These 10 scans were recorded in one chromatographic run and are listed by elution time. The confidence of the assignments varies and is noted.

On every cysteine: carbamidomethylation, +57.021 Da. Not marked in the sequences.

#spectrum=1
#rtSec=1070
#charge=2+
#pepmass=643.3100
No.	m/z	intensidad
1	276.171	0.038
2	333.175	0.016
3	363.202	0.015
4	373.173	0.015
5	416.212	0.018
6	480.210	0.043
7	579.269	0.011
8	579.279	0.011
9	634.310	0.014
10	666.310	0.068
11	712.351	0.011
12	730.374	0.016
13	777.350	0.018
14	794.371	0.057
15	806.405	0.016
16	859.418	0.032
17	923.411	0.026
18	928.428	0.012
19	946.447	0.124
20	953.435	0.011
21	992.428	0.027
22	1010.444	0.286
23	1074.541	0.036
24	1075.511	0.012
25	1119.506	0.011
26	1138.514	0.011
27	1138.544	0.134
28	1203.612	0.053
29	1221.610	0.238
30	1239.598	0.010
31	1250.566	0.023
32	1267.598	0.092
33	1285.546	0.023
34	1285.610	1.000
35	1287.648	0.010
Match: FKSEQSVM[Oxidation]GQ[Deamidated]K, 98%
Modifications: oxidation on M8 and deamidation on Q10 | Share of listed intensity explained: 79% | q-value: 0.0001
Fragment assignments: 333.175 y3, 480.210 y4, 579.279 y5, 666.310 y6, 794.371 y7, 923.411 y8, 1138.544 y10, 276.171 b2, 363.202 b3, 806.405 b7, 953.435 b8, 1010.444 b9, 416.212 y4-CH4SO, 730.374 y7-CH4SO, 777.350 y7-NH3, 859.418 y8-CH4SO, 946.447 y9-CH4SO, 992.428 y9-H2O, 1074.541 y10-CH4SO, 634.310 p-H2O^2+, 1285.610 p

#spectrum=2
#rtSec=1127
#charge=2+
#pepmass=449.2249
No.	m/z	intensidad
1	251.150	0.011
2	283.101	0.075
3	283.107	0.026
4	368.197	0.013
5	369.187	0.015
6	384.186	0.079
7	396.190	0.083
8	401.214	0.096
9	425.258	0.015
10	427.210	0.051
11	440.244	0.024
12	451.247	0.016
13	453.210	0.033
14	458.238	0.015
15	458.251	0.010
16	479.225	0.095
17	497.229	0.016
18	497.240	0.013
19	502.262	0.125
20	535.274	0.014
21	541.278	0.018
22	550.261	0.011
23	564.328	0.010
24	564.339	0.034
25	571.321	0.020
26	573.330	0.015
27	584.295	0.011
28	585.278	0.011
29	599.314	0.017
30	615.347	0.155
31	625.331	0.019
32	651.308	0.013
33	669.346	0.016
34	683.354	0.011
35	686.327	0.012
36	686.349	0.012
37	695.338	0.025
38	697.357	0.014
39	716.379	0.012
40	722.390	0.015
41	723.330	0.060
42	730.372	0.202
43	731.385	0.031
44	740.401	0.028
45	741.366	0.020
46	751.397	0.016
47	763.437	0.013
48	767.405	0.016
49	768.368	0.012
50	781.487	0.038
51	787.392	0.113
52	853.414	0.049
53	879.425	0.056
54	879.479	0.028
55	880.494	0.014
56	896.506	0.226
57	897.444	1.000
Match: unassigned

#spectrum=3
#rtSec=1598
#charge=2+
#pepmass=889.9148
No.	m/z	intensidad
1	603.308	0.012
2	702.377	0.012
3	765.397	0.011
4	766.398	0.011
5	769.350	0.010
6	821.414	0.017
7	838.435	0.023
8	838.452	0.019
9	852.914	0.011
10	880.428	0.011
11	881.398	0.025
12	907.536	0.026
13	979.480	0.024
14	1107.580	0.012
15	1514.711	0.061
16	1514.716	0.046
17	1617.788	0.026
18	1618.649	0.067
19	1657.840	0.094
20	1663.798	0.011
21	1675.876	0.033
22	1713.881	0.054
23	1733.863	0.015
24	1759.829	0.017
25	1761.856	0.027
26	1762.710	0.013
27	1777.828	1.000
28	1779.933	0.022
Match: TYYEN[Deamidated]KYNVNNVEK, 85%; or none of these, 15%
Modifications: deamidation on N5 | Share of listed intensity explained: 9% | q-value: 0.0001
Fragment assignments: 603.308 y5, 702.377 y6, 979.480 y8, 1107.580 y9, 1514.711 y12, 881.398 p-NH3^2+

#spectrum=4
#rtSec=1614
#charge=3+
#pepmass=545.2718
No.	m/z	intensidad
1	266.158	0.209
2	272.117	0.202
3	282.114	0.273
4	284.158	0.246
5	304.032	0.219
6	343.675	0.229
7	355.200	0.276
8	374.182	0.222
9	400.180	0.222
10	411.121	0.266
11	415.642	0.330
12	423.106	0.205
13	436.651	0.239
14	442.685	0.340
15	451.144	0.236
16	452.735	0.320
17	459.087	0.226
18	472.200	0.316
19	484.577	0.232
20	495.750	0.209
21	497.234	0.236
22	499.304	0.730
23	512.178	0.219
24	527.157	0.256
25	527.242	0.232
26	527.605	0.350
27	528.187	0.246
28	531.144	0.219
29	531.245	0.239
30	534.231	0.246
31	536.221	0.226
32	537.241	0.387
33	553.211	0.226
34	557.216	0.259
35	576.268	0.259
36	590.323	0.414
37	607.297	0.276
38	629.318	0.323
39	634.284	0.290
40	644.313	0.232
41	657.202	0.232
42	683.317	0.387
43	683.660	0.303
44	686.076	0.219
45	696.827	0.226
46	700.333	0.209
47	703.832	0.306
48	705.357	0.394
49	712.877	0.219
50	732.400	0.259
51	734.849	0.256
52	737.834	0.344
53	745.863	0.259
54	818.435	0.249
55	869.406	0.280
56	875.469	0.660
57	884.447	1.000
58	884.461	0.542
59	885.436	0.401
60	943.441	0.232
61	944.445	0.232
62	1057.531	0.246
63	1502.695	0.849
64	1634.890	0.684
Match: IQSISDN[Deamidated]GLDAESKR, 70%; or none of these, 30%
Fragment assignments: 590.323 y5, 705.357 y6, 818.435 y7, 875.469 y8, 495.750 y9^2+, 696.827 y13^2+, 644.313 b6, 1502.695 y14-H2O

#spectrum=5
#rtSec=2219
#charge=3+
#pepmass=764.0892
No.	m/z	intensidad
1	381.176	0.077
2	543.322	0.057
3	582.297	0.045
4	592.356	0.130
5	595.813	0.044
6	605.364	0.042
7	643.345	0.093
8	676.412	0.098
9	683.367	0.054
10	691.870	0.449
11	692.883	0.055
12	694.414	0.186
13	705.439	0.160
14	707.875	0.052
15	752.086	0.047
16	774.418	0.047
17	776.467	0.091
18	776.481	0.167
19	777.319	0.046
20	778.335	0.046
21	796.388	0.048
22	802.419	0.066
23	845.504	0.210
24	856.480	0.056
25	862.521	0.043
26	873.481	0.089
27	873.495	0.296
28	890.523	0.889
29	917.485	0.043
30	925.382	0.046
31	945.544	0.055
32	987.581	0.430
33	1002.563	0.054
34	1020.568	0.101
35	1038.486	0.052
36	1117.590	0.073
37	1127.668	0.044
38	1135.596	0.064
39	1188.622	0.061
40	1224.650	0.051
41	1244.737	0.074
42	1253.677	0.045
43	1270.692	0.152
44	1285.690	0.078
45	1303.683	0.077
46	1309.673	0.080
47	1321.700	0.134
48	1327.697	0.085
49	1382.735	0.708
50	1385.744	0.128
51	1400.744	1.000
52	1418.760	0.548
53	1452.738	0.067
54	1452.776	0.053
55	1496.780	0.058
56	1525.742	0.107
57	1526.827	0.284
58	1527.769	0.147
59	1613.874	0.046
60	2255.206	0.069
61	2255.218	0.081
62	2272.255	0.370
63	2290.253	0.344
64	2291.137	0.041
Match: VKVQHIANPPADGSS[Dehydrated]IAYTLVK, 60%; or VKVQHIANPPADGSSIAYT[Dehydrated]LVK, 20%; or VKVQHIANPPADGS[Dehydrated]SIAYTLVK, 5%; or none of these, 15%
Fragment assignments under the best match: 694.414 y6, 1020.568 y10, 1135.596 y11, 1303.683 y13, 1400.744 y14, 592.356 b5, 705.439 b6, 776.481 b7, 890.523 b8, 987.581 b9, 1270.692 b12, 1327.697 b13, 707.875 b14^2+, 605.364 y5-H2O, 676.412 y6-H2O, 945.544 y9-H2O, 1002.563 y10-H2O, 1117.590 y11-H2O, 1188.622 y12-H2O, 1285.690 y13-H2O, 643.345 y13-H2O^2+, 1382.735 y14-H2O, 691.870 y14-H2O^2+, 1496.780 y15-H2O, 873.495 b8-NH3, 1253.677 b12-NH3, 862.521 a8, 2290.253 p, 381.176 PPAD internal

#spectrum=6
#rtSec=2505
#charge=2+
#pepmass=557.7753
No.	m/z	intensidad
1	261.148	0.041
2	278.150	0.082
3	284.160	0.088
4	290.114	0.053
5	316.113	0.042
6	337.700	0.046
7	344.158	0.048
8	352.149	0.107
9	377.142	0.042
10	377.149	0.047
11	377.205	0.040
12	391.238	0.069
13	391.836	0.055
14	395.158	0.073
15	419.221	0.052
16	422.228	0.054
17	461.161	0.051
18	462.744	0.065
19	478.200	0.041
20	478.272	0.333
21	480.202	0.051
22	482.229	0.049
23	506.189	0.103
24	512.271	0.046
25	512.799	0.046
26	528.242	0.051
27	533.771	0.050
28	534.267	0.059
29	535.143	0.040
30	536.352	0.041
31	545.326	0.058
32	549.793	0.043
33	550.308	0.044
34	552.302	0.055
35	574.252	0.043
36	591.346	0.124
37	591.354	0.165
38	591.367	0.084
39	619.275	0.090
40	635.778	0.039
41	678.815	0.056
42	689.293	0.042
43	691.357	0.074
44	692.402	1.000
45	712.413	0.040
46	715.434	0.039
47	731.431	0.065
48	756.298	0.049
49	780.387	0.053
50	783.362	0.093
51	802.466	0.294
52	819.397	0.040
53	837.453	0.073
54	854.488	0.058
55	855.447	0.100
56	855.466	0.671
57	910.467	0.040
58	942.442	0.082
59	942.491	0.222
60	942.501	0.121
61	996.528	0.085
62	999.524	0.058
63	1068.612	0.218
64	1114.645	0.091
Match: N[Deamidated]GSYTLSIMK, 98%
Modifications: deamidation on N1 | Share of listed intensity explained: 47% | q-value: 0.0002
Fragment assignments: 278.150 y2, 391.238 y3, 478.272 y4, 591.354 y5, 692.402 y6, 855.466 y7, 942.501 y8, 999.524 y9, 337.700 y6-H2O^2+, 837.453 y7-H2O, 462.744 y8-H2O^2+, 506.189 b5-H2O, 619.275 b6-H2O, 819.397 b8-H2O, 352.149 SYT internal

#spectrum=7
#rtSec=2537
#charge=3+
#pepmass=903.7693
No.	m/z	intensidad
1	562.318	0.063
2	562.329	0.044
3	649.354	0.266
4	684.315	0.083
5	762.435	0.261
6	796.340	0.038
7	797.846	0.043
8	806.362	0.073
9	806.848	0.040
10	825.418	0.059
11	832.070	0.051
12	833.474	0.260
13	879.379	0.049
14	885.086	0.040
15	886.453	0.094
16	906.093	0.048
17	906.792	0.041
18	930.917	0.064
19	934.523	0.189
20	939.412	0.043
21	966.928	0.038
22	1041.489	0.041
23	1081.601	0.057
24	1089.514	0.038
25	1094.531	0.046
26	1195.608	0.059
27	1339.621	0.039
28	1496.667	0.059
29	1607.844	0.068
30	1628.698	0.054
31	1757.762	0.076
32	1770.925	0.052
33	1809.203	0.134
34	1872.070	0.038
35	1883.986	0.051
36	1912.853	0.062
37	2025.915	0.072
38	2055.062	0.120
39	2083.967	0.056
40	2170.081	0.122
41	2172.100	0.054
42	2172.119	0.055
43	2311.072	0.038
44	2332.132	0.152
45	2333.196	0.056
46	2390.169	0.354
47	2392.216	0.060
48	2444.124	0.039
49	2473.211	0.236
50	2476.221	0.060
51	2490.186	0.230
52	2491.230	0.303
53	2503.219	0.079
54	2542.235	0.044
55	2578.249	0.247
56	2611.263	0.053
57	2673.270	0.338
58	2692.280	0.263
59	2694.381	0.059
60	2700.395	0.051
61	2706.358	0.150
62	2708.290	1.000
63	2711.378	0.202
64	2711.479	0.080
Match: MSTGYDGNIYATSNAGNQFLQ[Deamidated]ISKK, 20%; or MSTGYDGNIYATSNAGNQ[Deamidated]FLQISKK, 15%; or MSTGYDGNIYATSN[Deamidated]AGNQFLQISKK, 10%; or MSTGYDGNIYATSNAGN[Deamidated]QFLQISKK, 10%; or none of these, 45%
Fragment assignments under the best match: 1607.844 y15, 1770.925 y16, 1883.986 y17, 2055.062 y19, 2170.081 y20, 2390.169 y22, 2491.230 y23, 2578.249 y24, 2473.211 y23-H2O

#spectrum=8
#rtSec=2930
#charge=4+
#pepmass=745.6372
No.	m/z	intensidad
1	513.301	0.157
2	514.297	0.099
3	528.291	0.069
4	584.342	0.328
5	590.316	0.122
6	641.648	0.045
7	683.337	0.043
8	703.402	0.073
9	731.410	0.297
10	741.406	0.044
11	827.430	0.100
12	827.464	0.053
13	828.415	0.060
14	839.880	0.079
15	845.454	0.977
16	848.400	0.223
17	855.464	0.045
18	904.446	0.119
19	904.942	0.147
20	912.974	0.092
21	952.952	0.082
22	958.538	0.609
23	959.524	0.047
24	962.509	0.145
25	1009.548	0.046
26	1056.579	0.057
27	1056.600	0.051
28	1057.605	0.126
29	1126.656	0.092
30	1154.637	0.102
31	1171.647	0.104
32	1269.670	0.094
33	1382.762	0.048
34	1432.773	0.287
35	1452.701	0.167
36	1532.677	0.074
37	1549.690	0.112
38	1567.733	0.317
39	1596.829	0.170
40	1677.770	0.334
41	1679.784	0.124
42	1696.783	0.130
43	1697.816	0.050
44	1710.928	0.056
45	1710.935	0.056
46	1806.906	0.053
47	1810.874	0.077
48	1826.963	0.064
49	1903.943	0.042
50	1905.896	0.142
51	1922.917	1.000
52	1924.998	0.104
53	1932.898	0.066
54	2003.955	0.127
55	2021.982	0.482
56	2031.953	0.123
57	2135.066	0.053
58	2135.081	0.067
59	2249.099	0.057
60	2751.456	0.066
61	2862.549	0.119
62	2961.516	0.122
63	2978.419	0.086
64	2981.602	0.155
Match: KGDVLAFNIVNIQDSSSNKDMITNN[Deamidated]LK, 50%; or KGDVLAFNIVNIQDSSSNKDMITN[Deamidated]NLK, 45%
Fragment assignments under the best match: 590.316 y5, 703.402 y6, 683.337 y12^2+, 1452.701 y13, 1567.733 y14, 848.400 y15^2+, 904.942 y16^2+, 1922.917 y17, 641.648 y17^3+, 2021.982 y18, 2135.066 y19, 2249.099 y20, 513.301 b5, 584.342 b6, 731.410 b7, 845.454 b8, 958.538 b9, 1057.605 b10, 1171.647 b11, 1677.770 y15-H2O, 839.880 y15-NH3^2+, 1905.896 y17-NH3, 952.952 y17-H2O^2+, 2003.955 y18-H2O, 1596.829 b15-H2O

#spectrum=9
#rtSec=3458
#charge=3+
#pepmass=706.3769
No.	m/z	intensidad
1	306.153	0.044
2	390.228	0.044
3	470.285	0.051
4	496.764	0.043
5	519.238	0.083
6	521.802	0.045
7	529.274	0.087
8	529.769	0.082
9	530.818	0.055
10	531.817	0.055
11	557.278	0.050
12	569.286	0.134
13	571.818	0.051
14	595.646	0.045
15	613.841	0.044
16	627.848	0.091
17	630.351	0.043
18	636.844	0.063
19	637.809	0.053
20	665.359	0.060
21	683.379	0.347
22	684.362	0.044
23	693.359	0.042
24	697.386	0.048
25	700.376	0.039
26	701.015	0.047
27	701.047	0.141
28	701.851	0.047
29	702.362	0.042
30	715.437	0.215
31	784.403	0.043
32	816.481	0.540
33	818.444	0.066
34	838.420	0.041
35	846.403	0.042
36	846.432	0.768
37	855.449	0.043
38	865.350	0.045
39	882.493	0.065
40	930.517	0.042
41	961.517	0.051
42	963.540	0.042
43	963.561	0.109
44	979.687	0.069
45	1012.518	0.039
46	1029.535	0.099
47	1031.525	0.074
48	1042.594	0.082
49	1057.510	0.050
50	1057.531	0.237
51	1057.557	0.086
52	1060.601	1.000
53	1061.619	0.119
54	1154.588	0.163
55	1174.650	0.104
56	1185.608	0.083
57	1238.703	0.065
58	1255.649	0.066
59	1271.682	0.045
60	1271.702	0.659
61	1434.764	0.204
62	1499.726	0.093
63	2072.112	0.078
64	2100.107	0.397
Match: KPENTIYPNPFTDILNIK, 90%
Modifications: none | Share of listed intensity explained: 65% | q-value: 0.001
Fragment assignments: 715.437 y6, 816.481 y7, 963.561 y8, 1060.601 y9, 1174.650 y10, 1271.702 y11, 1434.764 y12, 683.379 b6, 846.432 b7, 1057.531 b9, 529.274 b9^2+, 1154.588 b10, 701.851 b12^2+, 1042.594 y9-H2O, 521.802 y9-H2O^2+, 627.848 y11-NH3^2+, 665.359 b6-H2O, 569.286 b10-NH3^2+, 1499.726 b13-H2O, 818.444 a7, 1029.535 a9, 700.376 p-H2O^3+

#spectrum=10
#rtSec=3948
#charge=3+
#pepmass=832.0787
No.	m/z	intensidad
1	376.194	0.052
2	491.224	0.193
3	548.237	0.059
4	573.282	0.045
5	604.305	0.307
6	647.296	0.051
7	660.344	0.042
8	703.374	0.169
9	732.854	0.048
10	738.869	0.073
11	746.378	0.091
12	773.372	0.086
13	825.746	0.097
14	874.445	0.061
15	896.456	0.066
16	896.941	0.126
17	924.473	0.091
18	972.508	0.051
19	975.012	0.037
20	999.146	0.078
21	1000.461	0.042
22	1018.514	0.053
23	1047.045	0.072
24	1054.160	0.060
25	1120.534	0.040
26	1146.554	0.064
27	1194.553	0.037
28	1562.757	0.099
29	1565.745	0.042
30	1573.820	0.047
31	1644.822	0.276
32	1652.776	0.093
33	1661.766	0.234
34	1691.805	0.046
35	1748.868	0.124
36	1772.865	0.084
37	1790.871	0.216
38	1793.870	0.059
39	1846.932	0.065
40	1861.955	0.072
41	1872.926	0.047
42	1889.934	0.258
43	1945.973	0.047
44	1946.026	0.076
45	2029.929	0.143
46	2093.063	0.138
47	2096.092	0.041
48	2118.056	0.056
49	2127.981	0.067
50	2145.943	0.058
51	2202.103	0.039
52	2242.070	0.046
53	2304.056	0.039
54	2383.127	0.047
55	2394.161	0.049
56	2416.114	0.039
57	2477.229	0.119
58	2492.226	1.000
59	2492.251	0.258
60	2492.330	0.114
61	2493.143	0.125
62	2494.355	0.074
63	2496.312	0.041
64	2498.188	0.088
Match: VGDEFVVSSAKN[Deamidated]IESVEVIDGSGR, 30%; or VGDEFVVSSAKNIESVEVIDGSGR at M+1, 10%; or none of these, 60%
Fragment assignments under the best match: 376.194 y4, 491.224 y5, 604.305 y6, 703.374 y7, 1018.514 y10, 1748.868 y17, 924.473 y18^2+, 548.237 b5, 647.296 b6, 746.378 b7, 738.869 b14^2+, 773.372 b15-H2O^2+, 1644.822 b16-H2O, 1872.926 b18-H2O

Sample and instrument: The sample analysed here came from Chryseobacterium nematophagum. Overnight culture supernatants were filtered and proteins precipitated with TCA, then digested with trypsin by FASP. Peptides were run by nanoLC on a C18 Aurora column coupled to a timsTOF HT in DDA-PASEF mode. Conditions of this sample: material: culture supernatant (secreted proteins); genotype: wild type; time: overnight culture; extract: TCA precipitation. The peptides result from digestion with trypsin. Measurements were performed with timsTOF HT as the instrument.